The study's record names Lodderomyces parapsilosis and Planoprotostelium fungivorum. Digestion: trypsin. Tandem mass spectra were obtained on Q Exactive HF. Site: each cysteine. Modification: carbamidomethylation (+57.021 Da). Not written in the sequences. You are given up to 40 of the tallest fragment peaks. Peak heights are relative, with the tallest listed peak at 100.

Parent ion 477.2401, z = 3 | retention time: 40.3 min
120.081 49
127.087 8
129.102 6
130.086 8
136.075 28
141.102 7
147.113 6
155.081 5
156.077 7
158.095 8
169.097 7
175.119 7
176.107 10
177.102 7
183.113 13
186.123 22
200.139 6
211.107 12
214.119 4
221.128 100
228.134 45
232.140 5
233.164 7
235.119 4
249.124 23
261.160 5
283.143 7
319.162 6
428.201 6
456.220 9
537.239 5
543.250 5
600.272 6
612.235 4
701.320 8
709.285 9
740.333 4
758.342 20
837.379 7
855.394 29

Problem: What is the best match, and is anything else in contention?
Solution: TFLNVPGTGSHGDK
Match probability: 99%

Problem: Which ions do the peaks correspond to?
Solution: 147.113 y1; 319.162 y3; 456.220 y4; 543.250 y5; 600.272 y6; 701.320 y7; 758.342 y8; 855.394 y9; 428.201 y9^2; 249.124 b2; 129.102 y1-H2O; 130.086 y1-NH3; 740.333 y8-H2O; 837.379 y9-H2O; 221.128 a2; 127.087 internal-PG-CO; 155.081 internal-PG; 186.123 internal-NV-CO; 200.139 internal-LN-CO; 214.119 internal-NV; 228.134 internal-LN; 233.164 internal-FL-CO; 261.160 internal-FL; 537.239 internal-PGTGSH; 120.081 imm. F